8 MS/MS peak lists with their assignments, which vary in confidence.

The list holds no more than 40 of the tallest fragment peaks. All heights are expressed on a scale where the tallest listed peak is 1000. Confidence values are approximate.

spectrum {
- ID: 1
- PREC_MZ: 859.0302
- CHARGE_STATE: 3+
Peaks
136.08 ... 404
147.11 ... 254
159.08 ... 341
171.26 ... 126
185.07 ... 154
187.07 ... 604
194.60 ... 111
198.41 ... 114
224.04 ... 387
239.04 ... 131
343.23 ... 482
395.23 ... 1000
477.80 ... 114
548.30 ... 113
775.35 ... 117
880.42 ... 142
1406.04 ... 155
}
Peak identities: y1 (147.11); y3 (343.23); y8 (880.42); b2 (187.07); a2 (159.08); imm. Y (136.08)
Best candidate: DAADQTGDIDADDQTYGM[+15.9949]FADPVK, probability 60%

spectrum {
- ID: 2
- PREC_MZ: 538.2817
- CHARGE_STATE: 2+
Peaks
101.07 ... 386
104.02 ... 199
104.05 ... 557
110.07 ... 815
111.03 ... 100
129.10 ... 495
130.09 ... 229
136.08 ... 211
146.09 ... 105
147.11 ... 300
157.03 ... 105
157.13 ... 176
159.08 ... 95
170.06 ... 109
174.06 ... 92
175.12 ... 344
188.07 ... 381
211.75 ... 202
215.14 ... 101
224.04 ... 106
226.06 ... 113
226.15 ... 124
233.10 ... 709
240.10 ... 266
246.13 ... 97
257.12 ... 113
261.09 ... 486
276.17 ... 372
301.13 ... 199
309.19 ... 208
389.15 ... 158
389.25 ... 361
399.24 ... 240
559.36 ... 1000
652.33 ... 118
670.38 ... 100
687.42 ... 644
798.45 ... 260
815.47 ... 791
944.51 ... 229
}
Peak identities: y1 (175.12); y2 (276.17); y3 (389.25); y5 (559.36); y6 (687.42); y7 (815.47); y8 (944.51); b2 (261.09); b3 (389.15); y6-NH3 (670.38); y7-NH3 (798.45); y7-H2O++ (399.24); a2 (233.10); internal IT (215.14); internal QQ (257.12); imm. Q (101.07); imm. M (104.05)
Best candidate: MEQQGLITR, probability 99%
Chemical formula: C44H78N14O15S
Monoisotopic mass: 1074.5492 Da
Intensity explained: 59%
Protein match: Organic hydroperoxide resistance transcriptional regulator (ohrR, O34777)
Species: Bacillus subtilis

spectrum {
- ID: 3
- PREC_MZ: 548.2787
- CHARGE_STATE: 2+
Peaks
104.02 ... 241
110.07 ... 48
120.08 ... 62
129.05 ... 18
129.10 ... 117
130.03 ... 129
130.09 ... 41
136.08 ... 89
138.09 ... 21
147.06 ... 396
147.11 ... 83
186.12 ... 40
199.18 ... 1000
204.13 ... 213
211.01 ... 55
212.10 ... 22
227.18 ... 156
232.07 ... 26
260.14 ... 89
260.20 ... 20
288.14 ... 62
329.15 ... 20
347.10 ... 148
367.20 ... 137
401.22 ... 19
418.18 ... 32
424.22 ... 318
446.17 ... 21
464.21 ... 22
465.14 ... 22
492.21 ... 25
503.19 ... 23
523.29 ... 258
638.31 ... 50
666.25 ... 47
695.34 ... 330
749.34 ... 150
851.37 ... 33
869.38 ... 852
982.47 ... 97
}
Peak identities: y1 (147.11); y2 (204.13); y3 (367.20); y4 (424.22); y5 (523.29); y7 (695.34); y8 (869.38); y9 (982.47); b2 (227.18); b3 (401.22); y1-H2O (129.10); y1-NH3 (130.09); y2-H2O (186.12); y8-H2O (851.37); a2 (199.18); internal C[+71.0371]G (232.07); internal LC[+71.0371]-CO (260.14); internal LC[+71.0371] (288.14); internal GDVG (329.15); internal C[+71.0371]GD (347.10); internal C[+71.0371]GDV (446.17); imm. Y (136.08)
Best candidate: LLC[+71.0371]GDVGYGK, probability 90%
Protein match: Transcription-repair-coupling factor (mfd, P37474)
Species: Bacillus subtilis

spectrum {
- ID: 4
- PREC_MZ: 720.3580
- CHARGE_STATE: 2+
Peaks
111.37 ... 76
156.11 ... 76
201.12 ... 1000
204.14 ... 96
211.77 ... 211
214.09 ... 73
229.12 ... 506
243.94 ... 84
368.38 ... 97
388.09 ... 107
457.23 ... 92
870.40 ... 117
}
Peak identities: y2 (204.14); y8 (870.40); b2 (229.12); b4 (457.23); a2 (201.12)
Best candidate: DIIDLFM[+15.9949]DSGLGK, probability 90%
Chemical formula: C63H102N14O22S
Monoisotopic mass: 1438.7014 Da
Intensity explained: 72%
Protein match: Chromosome partition protein Smc (smc, P51834)
Species: Bacillus subtilis

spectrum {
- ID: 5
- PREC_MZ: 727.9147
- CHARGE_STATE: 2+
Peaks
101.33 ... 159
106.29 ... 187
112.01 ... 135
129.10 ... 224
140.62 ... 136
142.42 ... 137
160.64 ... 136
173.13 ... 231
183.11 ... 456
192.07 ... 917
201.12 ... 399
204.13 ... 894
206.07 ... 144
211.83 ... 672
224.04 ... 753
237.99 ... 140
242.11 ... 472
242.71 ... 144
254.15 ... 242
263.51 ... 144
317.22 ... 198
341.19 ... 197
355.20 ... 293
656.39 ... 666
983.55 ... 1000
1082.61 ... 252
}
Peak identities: y2 (204.13); y3 (317.22); y6 (656.39); y9 (983.55); y10 (1082.61); b2 (201.12); y1-H2O (129.10); b2-H2O (183.11); b3-H2O (254.15); b4-H2O (355.20); a2 (173.13)
Best candidate: LSATVAQQPELIGK, probability 90%
Chemical formula: C64H111N17O21
Monoisotopic mass: 1453.8140 Da
Intensity explained: 52%
Protein match: Ribose import binding protein RbsB (rbsB, P36949)
Species: Bacillus subtilis

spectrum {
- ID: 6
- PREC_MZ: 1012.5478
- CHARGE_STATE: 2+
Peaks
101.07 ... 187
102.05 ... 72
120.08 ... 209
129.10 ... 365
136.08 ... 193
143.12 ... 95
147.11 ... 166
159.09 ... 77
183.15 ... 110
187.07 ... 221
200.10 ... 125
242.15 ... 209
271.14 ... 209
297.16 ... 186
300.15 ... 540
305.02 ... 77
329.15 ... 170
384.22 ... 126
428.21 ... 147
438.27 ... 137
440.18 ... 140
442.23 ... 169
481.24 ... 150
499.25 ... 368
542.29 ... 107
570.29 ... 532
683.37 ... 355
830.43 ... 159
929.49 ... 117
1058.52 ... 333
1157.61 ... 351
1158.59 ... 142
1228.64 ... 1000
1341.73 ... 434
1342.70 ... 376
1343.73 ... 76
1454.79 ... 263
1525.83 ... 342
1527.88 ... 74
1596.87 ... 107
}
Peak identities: y1 (147.11); y3 (438.27); y6 (830.43); y7 (929.49); y8 (1058.52); y9 (1157.61); y10 (1228.64); y11 (1341.73); y12 (1454.79); y13 (1525.83); y14 (1596.87); b2 (187.07); b3 (300.15); b4 (428.21); b5 (499.25); b6 (570.29); b7 (683.37); y1-H2O (129.10); b5-H2O (481.24); internal QA (200.10); internal IQ (242.15); internal QAA (271.14); internal AIQA (384.22); imm. Q (101.07); imm. E (102.05); imm. F (120.08); imm. Y (136.08)
Best candidate: DAIQAALLAVEVC[+71.0371]AFYKK, probability 90%
Protein match: Phosphoglucomutase (pgcA, P18159)
Species: Bacillus subtilis

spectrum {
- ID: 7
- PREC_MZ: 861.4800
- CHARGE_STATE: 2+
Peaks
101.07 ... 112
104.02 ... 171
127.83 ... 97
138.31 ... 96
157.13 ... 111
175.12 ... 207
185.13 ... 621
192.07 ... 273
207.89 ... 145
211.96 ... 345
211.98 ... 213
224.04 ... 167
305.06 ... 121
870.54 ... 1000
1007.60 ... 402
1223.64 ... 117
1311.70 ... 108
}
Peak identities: y1 (175.12); y8 (870.54); y9 (1007.60); b2 (185.13); a2 (157.13); imm. Q (101.07)
Best candidate: LAVQSTDHPTALVLTR, probability 90%
Chemical formula: C75H128N22O24
Monoisotopic mass: 1720.9472 Da
Intensity explained: 57%
Protein match: Transketolase (tkt, P45694)
Species: Bacillus subtilis

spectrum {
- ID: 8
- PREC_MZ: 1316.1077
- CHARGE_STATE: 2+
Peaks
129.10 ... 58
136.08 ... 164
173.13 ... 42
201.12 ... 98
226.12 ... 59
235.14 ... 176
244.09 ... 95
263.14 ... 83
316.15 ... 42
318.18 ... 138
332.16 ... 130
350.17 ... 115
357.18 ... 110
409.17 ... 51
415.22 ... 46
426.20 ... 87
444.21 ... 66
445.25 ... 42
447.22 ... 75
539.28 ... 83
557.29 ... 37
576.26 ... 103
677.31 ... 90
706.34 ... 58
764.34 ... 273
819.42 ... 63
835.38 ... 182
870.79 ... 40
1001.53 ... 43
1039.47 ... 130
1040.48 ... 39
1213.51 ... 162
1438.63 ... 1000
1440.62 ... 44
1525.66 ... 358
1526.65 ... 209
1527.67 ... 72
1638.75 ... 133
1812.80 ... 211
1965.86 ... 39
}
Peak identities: y3 (318.18); y4 (447.22); y5 (576.26); y6 (677.31); y7 (764.34); y8 (835.38); y10 (1039.47); y11 (1213.51); y13 (1438.63); y14 (1525.66); y15 (1638.75); y16 (1812.80); b2 (263.14); b3 (350.17); b6 (706.34); b7 (819.42); y1-H2O (129.10); b3-H2O (332.16); b4-H2O (445.25); a2 (235.14); internal SL-CO (173.13); internal SL (201.12); internal PQ (226.12); internal DQ (244.09); internal SLD (316.15); internal LDQ (357.18); internal VSLD (415.22); internal SLDQ (444.21); imm. Y (136.08)
Best candidate: YVSLDQLC[+71.0371]LSPQC[+71.0371]GFASTEEGNK, probability 90%
Protein match: Uncharacterized protein YxjG (yxjG, P42318)
Species: Bacillus subtilis

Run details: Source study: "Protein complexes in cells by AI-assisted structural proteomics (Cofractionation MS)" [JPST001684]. Species of origin: Bacillus subtilis subsp. subtilis str. 168. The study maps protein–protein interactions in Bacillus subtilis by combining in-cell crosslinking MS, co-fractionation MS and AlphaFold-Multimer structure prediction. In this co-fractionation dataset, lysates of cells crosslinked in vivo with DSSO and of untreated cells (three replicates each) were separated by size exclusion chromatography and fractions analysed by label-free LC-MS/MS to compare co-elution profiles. Protease for the digest: trypsin. Run on Q Exactive.